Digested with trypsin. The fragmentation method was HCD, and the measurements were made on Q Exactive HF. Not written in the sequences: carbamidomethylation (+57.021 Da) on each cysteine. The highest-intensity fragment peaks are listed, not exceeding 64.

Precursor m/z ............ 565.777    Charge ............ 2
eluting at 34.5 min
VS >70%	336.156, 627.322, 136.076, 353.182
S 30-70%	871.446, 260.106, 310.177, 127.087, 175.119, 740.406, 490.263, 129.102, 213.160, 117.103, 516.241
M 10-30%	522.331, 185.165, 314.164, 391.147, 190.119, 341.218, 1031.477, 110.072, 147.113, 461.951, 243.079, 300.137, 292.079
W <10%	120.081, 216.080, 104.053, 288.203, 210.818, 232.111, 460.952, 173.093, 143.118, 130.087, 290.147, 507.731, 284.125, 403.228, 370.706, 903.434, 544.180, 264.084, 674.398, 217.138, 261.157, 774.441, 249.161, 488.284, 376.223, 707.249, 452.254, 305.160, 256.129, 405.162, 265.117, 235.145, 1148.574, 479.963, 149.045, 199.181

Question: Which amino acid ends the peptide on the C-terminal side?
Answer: Residue: arginine (R).

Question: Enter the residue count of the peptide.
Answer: 9 residues in total.

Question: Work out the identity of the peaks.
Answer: y1 = 175.119 | y2 = 290.147 | y3 = 403.228 | y4 = 490.263 | y5 = 627.322 | y5++ = 314.164 | y6 = 740.406 | y6++ = 370.706 | y7 = 871.446 | y8 = 1031.477 | y8++ = 516.241 | b2 = 260.106 | b3 = 391.147 | y5-H2O++ = 305.160 | y8-NH3++ = 507.731 | a2 = 232.111 | internal CMI = 405.162 | imm(M) = 104.053 | imm(H) = 110.072

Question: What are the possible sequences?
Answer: {"VCMIHSLDR": 0.99}

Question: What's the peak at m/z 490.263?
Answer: The annotation at m/z 490.263 is y4, which stands for the last 4 residues (SLDR), charge 1+.

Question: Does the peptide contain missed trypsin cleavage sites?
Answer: The peptide contains none.

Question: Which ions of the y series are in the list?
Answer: y1, y2, y3, y4, y5, y6, y7 and y8.

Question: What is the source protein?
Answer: Pyridoxal phosphate homeostasis protein (CD630_26230, Q182V8), residues 96 to 104.